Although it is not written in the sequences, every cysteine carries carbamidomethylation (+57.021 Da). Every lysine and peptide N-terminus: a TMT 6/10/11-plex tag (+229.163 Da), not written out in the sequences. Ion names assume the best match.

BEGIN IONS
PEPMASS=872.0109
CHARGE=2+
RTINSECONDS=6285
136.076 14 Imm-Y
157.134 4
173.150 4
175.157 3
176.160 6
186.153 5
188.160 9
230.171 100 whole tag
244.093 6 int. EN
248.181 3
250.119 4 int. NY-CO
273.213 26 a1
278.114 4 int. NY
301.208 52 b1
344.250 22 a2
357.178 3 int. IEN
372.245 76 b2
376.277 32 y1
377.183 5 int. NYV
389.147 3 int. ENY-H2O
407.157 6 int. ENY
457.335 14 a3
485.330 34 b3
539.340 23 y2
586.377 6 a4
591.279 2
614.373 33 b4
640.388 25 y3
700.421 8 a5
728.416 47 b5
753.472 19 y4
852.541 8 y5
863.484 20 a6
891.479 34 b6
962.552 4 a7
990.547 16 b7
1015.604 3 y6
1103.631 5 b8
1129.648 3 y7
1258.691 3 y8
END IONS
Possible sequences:
#1 AAIENYVLTYK, firm
Modified residues: only the fixed ones
Formula: C76[13C]8H133N15[15N]2O22
Error: +3.0 ppm
Intensity explained: 95%
Measured neutral mass: 1742.007 Da
Order not shown by the fragments: none

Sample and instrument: Source organism: Mus musculus. Sample details: material: spinal cord, Triton X-100 insoluble fraction; extract: 0.5% Triton X-100 insoluble fraction. Peptides were generated by digestion with trypsin. Data acquired on Orbitrap Fusion Lumos.